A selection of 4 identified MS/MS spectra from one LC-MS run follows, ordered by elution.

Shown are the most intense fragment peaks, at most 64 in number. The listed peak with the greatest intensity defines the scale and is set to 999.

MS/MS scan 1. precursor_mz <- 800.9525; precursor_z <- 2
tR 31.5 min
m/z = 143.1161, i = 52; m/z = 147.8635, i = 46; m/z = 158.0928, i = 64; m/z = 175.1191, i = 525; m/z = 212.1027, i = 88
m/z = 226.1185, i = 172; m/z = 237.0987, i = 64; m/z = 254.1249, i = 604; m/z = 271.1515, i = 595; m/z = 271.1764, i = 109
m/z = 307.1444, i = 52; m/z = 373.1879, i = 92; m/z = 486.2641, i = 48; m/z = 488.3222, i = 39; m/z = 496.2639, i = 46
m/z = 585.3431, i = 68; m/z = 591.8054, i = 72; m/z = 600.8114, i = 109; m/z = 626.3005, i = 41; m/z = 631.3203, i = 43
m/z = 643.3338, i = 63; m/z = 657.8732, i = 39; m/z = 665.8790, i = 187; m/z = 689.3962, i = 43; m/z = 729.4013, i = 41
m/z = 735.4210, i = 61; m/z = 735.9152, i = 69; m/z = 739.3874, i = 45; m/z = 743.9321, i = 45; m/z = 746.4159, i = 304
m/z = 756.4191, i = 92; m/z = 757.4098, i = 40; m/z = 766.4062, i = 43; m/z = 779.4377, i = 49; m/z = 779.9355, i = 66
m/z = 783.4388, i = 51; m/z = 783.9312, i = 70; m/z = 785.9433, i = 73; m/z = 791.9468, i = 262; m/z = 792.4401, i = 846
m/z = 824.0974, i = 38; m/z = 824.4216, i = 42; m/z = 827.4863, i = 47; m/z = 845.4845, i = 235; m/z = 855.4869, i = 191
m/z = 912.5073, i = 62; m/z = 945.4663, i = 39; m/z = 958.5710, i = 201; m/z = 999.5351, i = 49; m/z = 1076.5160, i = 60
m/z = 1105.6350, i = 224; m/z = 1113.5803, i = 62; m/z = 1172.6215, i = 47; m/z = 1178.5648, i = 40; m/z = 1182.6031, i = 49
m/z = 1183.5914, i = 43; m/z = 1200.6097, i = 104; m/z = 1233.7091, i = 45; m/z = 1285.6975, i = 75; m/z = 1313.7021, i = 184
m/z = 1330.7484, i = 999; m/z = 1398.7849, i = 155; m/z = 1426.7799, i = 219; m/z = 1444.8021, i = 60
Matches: {"NRPQFLVGSNSLLR": "very high"}
Ion assignments:
m/z = 143.1161, i = 52, assignment = ?; m/z = 147.8635, i = 46, assignment = ?; m/z = 158.0928, i = 64, assignment = y1-NH3+; m/z = 175.1191, i = 525, assignment = y1+; m/z = 212.1027, i = 88, assignment = ?
m/z = 226.1185, i = 172, assignment = int(PQ); m/z = 237.0987, i = 64, assignment = ?; m/z = 254.1249, i = 604, assignment = b2-NH3+; m/z = 271.1515, i = 595, assignment = b2+; m/z = 271.1764, i = 109, assignment = y2-NH3+
m/z = 307.1444, i = 52, assignment = ?; m/z = 373.1879, i = 92, assignment = int(PQF); m/z = 486.2641, i = 48, assignment = ?; m/z = 488.3222, i = 39, assignment = y4+; m/z = 496.2639, i = 46, assignment = b4+
m/z = 585.3431, i = 68, assignment = y5-NH3+; m/z = 591.8054, i = 72, assignment = b11-H2O++; m/z = 600.8114, i = 109, assignment = b11++; m/z = 626.3005, i = 41, assignment = b5-NH3+; m/z = 631.3203, i = 43, assignment = ?
m/z = 643.3338, i = 63, assignment = b5+; m/z = 657.8732, i = 39, assignment = ?; m/z = 665.8790, i = 187, assignment = y12++; m/z = 689.3962, i = 43, assignment = y6+; m/z = 729.4013, i = 41, assignment = ?
m/z = 735.4210, i = 61, assignment = y13-NH3++; m/z = 735.9152, i = 69, assignment = ?; m/z = 739.3874, i = 45, assignment = b6-NH3+; m/z = 743.9321, i = 45, assignment = y13++; m/z = 746.4159, i = 304, assignment = y7+
m/z = 756.4191, i = 92, assignment = b6+; m/z = 757.4098, i = 40, assignment = ?; m/z = 766.4062, i = 43, assignment = ?; m/z = 779.4377, i = 49, assignment = ?; m/z = 779.9355, i = 66, assignment = ?
m/z = 783.4388, i = 51, assignment = ?; m/z = 783.9312, i = 70, assignment = ?; m/z = 785.9433, i = 73, assignment = ?; m/z = 791.9468, i = 262, assignment = p-H2O++; m/z = 792.4401, i = 846, assignment = p-NH3++
m/z = 824.0974, i = 38, assignment = ?; m/z = 824.4216, i = 42, assignment = ?; m/z = 827.4863, i = 47, assignment = y8-H2O+; m/z = 845.4845, i = 235, assignment = y8+; m/z = 855.4869, i = 191, assignment = b7+
m/z = 912.5073, i = 62, assignment = b8+; m/z = 945.4663, i = 39, assignment = ?; m/z = 958.5710, i = 201, assignment = y9+; m/z = 999.5351, i = 49, assignment = b9+; m/z = 1076.5160, i = 60, assignment = ?
m/z = 1105.6350, i = 224, assignment = y10+; m/z = 1113.5803, i = 62, assignment = b10+; m/z = 1172.6215, i = 47, assignment = a11+; m/z = 1178.5648, i = 40, assignment = ?; m/z = 1182.6031, i = 49, assignment = b11-H2O+
m/z = 1183.5914, i = 43, assignment = b11-NH3+; m/z = 1200.6097, i = 104, assignment = b11+; m/z = 1233.7091, i = 45, assignment = y11+; m/z = 1285.6975, i = 75, assignment = a12+; m/z = 1313.7021, i = 184, assignment = b12+
m/z = 1330.7484, i = 999, assignment = y12+; m/z = 1398.7849, i = 155, assignment = a13+; m/z = 1426.7799, i = 219, assignment = b13+; m/z = 1444.8021, i = 60, assignment = ?

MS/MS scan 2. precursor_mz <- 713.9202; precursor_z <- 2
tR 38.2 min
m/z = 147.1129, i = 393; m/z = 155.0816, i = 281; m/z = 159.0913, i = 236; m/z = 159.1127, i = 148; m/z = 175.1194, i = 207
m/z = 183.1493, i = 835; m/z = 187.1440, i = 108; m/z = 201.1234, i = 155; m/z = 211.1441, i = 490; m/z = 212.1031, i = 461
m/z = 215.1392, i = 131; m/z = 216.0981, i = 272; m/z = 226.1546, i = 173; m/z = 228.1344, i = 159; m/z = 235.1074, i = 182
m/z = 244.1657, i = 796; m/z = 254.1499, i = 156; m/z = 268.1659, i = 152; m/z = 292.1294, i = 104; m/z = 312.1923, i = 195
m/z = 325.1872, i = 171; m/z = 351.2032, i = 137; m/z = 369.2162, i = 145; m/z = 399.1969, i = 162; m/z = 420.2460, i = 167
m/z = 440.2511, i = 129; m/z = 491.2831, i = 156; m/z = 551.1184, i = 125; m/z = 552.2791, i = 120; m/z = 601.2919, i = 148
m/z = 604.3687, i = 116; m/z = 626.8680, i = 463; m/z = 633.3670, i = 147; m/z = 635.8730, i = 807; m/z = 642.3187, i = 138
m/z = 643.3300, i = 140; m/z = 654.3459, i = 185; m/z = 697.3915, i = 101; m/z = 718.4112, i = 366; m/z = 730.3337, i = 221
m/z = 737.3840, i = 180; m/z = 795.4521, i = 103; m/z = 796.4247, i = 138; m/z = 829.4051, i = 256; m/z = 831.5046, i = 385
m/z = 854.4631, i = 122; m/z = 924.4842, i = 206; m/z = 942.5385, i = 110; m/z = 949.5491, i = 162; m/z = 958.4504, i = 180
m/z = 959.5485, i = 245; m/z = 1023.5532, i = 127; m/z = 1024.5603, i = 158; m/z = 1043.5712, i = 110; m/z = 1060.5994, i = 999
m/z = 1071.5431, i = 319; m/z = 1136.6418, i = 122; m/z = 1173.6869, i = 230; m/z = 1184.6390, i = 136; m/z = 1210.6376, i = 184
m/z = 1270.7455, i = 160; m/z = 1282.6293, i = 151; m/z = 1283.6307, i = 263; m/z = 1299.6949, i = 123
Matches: {"GVPLTQLNLASSVK": "very high"}
Ion assignments:
m/z = 147.1129, i = 393, assignment = y1+; m/z = 155.0816, i = 281, assignment = ?; m/z = 159.0913, i = 236, assignment = ?; m/z = 159.1127, i = 148, assignment = ?; m/z = 175.1194, i = 207, assignment = ?
m/z = 183.1493, i = 835, assignment = ?; m/z = 187.1440, i = 108, assignment = ?; m/z = 201.1234, i = 155, assignment = ?; m/z = 211.1441, i = 490, assignment = ?; m/z = 212.1031, i = 461, assignment = ?
m/z = 215.1392, i = 131, assignment = ?; m/z = 216.0981, i = 272, assignment = ?; m/z = 226.1546, i = 173, assignment = a3+; m/z = 228.1344, i = 159, assignment = ?; m/z = 235.1074, i = 182, assignment = ?
m/z = 244.1657, i = 796, assignment = ?; m/z = 254.1499, i = 156, assignment = b3+; m/z = 268.1659, i = 152, assignment = ?; m/z = 292.1294, i = 104, assignment = ?; m/z = 312.1923, i = 195, assignment = int(PLT)
m/z = 325.1872, i = 171, assignment = ?; m/z = 351.2032, i = 137, assignment = ?; m/z = 369.2162, i = 145, assignment = ?; m/z = 399.1969, i = 162, assignment = ?; m/z = 420.2460, i = 167, assignment = y4+
m/z = 440.2511, i = 129, assignment = int(PLTQ); m/z = 491.2831, i = 156, assignment = y5+; m/z = 551.1184, i = 125, assignment = ?; m/z = 552.2791, i = 120, assignment = ?; m/z = 601.2919, i = 148, assignment = ?
m/z = 604.3687, i = 116, assignment = y6+; m/z = 626.8680, i = 463, assignment = y12-H2O++; m/z = 633.3670, i = 147, assignment = ?; m/z = 635.8730, i = 807, assignment = y12++; m/z = 642.3187, i = 138, assignment = ?
m/z = 643.3300, i = 140, assignment = ?; m/z = 654.3459, i = 185, assignment = ?; m/z = 697.3915, i = 101, assignment = ?; m/z = 718.4112, i = 366, assignment = y7+; m/z = 730.3337, i = 221, assignment = ?
m/z = 737.3840, i = 180, assignment = ?; m/z = 795.4521, i = 103, assignment = ?; m/z = 796.4247, i = 138, assignment = ?; m/z = 829.4051, i = 256, assignment = ?; m/z = 831.5046, i = 385, assignment = ?
m/z = 854.4631, i = 122, assignment = ?; m/z = 924.4842, i = 206, assignment = ?; m/z = 942.5385, i = 110, assignment = ?; m/z = 949.5491, i = 162, assignment = ?; m/z = 958.4504, i = 180, assignment = ?
m/z = 959.5485, i = 245, assignment = y9+; m/z = 1023.5532, i = 127, assignment = ?; m/z = 1024.5603, i = 158, assignment = ?; m/z = 1043.5712, i = 110, assignment = y10-NH3+; m/z = 1060.5994, i = 999, assignment = y10+
m/z = 1071.5431, i = 319, assignment = ?; m/z = 1136.6418, i = 122, assignment = ?; m/z = 1173.6869, i = 230, assignment = y11+; m/z = 1184.6390, i = 136, assignment = ?; m/z = 1210.6376, i = 184, assignment = ?
m/z = 1270.7455, i = 160, assignment = y12+; m/z = 1282.6293, i = 151, assignment = ?; m/z = 1283.6307, i = 263, assignment = ?; m/z = 1299.6949, i = 123, assignment = ?

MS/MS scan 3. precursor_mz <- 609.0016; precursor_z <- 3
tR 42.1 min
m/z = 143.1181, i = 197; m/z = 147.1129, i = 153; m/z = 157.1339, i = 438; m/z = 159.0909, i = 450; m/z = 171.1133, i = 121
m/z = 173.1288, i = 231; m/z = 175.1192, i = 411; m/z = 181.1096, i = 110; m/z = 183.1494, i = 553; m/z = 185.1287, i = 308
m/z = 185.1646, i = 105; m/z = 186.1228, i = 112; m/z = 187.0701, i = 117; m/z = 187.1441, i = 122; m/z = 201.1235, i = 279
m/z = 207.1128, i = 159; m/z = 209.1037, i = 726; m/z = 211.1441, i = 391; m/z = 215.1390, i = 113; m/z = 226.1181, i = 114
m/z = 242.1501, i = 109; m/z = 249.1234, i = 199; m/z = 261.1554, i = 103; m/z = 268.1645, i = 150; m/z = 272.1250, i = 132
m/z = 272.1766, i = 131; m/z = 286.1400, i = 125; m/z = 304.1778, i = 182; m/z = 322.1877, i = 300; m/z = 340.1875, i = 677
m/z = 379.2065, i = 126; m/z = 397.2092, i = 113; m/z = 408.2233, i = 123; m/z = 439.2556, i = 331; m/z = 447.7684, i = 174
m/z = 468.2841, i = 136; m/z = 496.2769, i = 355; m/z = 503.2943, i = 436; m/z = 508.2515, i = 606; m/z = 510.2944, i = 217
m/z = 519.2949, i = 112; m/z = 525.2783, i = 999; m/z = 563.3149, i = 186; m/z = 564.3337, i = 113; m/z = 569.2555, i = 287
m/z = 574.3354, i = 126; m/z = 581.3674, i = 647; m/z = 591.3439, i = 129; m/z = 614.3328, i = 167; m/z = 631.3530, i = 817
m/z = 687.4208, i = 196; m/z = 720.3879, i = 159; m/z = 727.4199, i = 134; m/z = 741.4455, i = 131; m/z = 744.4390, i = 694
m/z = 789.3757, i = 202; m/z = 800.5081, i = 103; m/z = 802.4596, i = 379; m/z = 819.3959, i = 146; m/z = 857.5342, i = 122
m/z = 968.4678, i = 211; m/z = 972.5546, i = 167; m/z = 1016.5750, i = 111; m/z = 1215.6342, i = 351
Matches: {"ALAGSPIGGEDILQNTIR": "high"}
Ion assignments:
m/z = 143.1181, i = 197, assignment = ?; m/z = 147.1129, i = 153, assignment = ?; m/z = 157.1339, i = 438, assignment = a2+; m/z = 159.0909, i = 450, assignment = ?; m/z = 171.1133, i = 121, assignment = ?
m/z = 173.1288, i = 231, assignment = ?; m/z = 175.1192, i = 411, assignment = y1+; m/z = 181.1096, i = 110, assignment = ?; m/z = 183.1494, i = 553, assignment = ?; m/z = 185.1287, i = 308, assignment = b2+
m/z = 185.1646, i = 105, assignment = ?; m/z = 186.1228, i = 112, assignment = y3-H2O++; m/z = 187.0701, i = 117, assignment = ?; m/z = 187.1441, i = 122, assignment = ?; m/z = 201.1235, i = 279, assignment = ?
m/z = 207.1128, i = 159, assignment = ?; m/z = 209.1037, i = 726, assignment = ?; m/z = 211.1441, i = 391, assignment = ?; m/z = 215.1390, i = 113, assignment = ?; m/z = 226.1181, i = 114, assignment = ?
m/z = 242.1501, i = 109, assignment = int(LAG); m/z = 249.1234, i = 199, assignment = ?; m/z = 261.1554, i = 103, assignment = ?; m/z = 268.1645, i = 150, assignment = int(PIG); m/z = 272.1250, i = 132, assignment = ?
m/z = 272.1766, i = 131, assignment = ?; m/z = 286.1400, i = 125, assignment = ?; m/z = 304.1778, i = 182, assignment = ?; m/z = 322.1877, i = 300, assignment = ?; m/z = 340.1875, i = 677, assignment = ?
m/z = 379.2065, i = 126, assignment = ?; m/z = 397.2092, i = 113, assignment = ?; m/z = 408.2233, i = 123, assignment = ?; m/z = 439.2556, i = 331, assignment = ?; m/z = 447.7684, i = 174, assignment = ?
m/z = 468.2841, i = 136, assignment = ?; m/z = 496.2769, i = 355, assignment = ?; m/z = 503.2943, i = 436, assignment = y4+; m/z = 508.2515, i = 606, assignment = ?; m/z = 510.2944, i = 217, assignment = ?
m/z = 519.2949, i = 112, assignment = ?; m/z = 525.2783, i = 999, assignment = ?; m/z = 563.3149, i = 186, assignment = ?; m/z = 564.3337, i = 113, assignment = ?; m/z = 569.2555, i = 287, assignment = int(PIGGED)
m/z = 574.3354, i = 126, assignment = ?; m/z = 581.3674, i = 647, assignment = ?; m/z = 591.3439, i = 129, assignment = ?; m/z = 614.3328, i = 167, assignment = y5-NH3+; m/z = 631.3530, i = 817, assignment = y5+
m/z = 687.4208, i = 196, assignment = ?; m/z = 720.3879, i = 159, assignment = ?; m/z = 727.4199, i = 134, assignment = ?; m/z = 741.4455, i = 131, assignment = ?; m/z = 744.4390, i = 694, assignment = y6+
m/z = 789.3757, i = 202, assignment = ?; m/z = 800.5081, i = 103, assignment = ?; m/z = 802.4596, i = 379, assignment = ?; m/z = 819.3959, i = 146, assignment = ?; m/z = 857.5342, i = 122, assignment = ?
m/z = 968.4678, i = 211, assignment = b11+; m/z = 972.5546, i = 167, assignment = y8+; m/z = 1016.5750, i = 111, assignment = ?; m/z = 1215.6342, i = 351, assignment = y11+

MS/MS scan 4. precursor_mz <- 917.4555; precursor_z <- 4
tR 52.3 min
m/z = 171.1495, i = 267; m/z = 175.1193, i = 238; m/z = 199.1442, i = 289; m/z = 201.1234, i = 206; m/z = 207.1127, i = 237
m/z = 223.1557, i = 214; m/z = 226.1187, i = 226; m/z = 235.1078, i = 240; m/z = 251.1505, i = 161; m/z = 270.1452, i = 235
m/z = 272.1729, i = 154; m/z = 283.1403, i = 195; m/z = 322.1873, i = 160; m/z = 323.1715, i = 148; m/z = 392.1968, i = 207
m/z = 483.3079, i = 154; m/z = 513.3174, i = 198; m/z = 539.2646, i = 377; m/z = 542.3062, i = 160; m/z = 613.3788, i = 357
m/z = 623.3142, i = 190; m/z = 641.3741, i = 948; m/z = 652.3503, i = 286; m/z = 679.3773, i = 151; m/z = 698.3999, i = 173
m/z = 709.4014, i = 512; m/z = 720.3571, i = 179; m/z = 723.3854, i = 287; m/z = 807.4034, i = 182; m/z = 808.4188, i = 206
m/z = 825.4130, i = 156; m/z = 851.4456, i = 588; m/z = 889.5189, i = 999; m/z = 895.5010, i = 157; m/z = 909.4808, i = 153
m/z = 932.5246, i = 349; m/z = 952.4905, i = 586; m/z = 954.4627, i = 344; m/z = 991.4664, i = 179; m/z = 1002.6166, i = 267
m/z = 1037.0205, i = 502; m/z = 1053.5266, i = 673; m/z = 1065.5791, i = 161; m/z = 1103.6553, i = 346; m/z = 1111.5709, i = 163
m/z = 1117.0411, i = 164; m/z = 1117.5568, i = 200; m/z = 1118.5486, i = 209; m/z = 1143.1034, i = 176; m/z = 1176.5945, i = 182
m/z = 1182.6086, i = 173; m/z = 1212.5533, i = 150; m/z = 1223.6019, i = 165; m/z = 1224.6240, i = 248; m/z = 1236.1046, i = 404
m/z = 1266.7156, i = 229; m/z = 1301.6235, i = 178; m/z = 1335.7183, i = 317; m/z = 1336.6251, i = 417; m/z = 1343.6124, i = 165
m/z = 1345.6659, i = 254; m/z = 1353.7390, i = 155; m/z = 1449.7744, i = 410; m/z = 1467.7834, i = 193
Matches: {"SFVTFKDEVPAGGVSNQLAHEQEMLTGAAIFNMK": "high"}
Ion assignments:
m/z = 171.1495, i = 267, assignment = ?; m/z = 175.1193, i = 238, assignment = ?; m/z = 199.1442, i = 289, assignment = ?; m/z = 201.1234, i = 206, assignment = ?; m/z = 207.1127, i = 237, assignment = a2+
m/z = 223.1557, i = 214, assignment = ?; m/z = 226.1187, i = 226, assignment = int(PAG); m/z = 235.1078, i = 240, assignment = b2+; m/z = 251.1505, i = 161, assignment = ?; m/z = 270.1452, i = 235, assignment = ?
m/z = 272.1729, i = 154, assignment = ?; m/z = 283.1403, i = 195, assignment = int(PAGG); m/z = 322.1873, i = 160, assignment = int(LAH); m/z = 323.1715, i = 148, assignment = ?; m/z = 392.1968, i = 207, assignment = y3+
m/z = 483.3079, i = 154, assignment = ?; m/z = 513.3174, i = 198, assignment = ?; m/z = 539.2646, i = 377, assignment = y4+; m/z = 542.3062, i = 160, assignment = ?; m/z = 613.3788, i = 357, assignment = ?
m/z = 623.3142, i = 190, assignment = ?; m/z = 641.3741, i = 948, assignment = ?; m/z = 652.3503, i = 286, assignment = y5+; m/z = 679.3773, i = 151, assignment = ?; m/z = 698.3999, i = 173, assignment = ?
m/z = 709.4014, i = 512, assignment = ?; m/z = 720.3571, i = 179, assignment = ?; m/z = 723.3854, i = 287, assignment = y6+; m/z = 807.4034, i = 182, assignment = b7-H2O+; m/z = 808.4188, i = 206, assignment = ?
m/z = 825.4130, i = 156, assignment = b7+; m/z = 851.4456, i = 588, assignment = y8+; m/z = 889.5189, i = 999, assignment = ?; m/z = 895.5010, i = 157, assignment = ?; m/z = 909.4808, i = 153, assignment = ?
m/z = 932.5246, i = 349, assignment = ?; m/z = 952.4905, i = 586, assignment = y9+; m/z = 954.4627, i = 344, assignment = b8+; m/z = 991.4664, i = 179, assignment = ?; m/z = 1002.6166, i = 267, assignment = ?
m/z = 1037.0205, i = 502, assignment = ?; m/z = 1053.5266, i = 673, assignment = b9+; m/z = 1065.5791, i = 161, assignment = y10+; m/z = 1103.6553, i = 346, assignment = ?; m/z = 1111.5709, i = 163, assignment = ?
m/z = 1117.0411, i = 164, assignment = y20++; m/z = 1117.5568, i = 200, assignment = ?; m/z = 1118.5486, i = 209, assignment = ?; m/z = 1143.1034, i = 176, assignment = ?; m/z = 1176.5945, i = 182, assignment = ?
m/z = 1182.6086, i = 173, assignment = ?; m/z = 1212.5533, i = 150, assignment = ?; m/z = 1223.6019, i = 165, assignment = y23++; m/z = 1224.6240, i = 248, assignment = ?; m/z = 1236.1046, i = 404, assignment = b23++
m/z = 1266.7156, i = 229, assignment = ?; m/z = 1301.6235, i = 178, assignment = b24++; m/z = 1335.7183, i = 317, assignment = ?; m/z = 1336.6251, i = 417, assignment = ?; m/z = 1343.6124, i = 165, assignment = ?
m/z = 1345.6659, i = 254, assignment = ?; m/z = 1353.7390, i = 155, assignment = ?; m/z = 1449.7744, i = 410, assignment = ?; m/z = 1467.7834, i = 193, assignment = ?

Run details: Sample source (organism): Arabidopsis thaliana. Conditions of this sample: strain: Columbia-0; material: germinating seeds; genotype: wild type; extract: total protein, chloroform/methanol precipitation, tryptic digest. The protease here was trypsin. Measured on Q Exactive HF (HCD).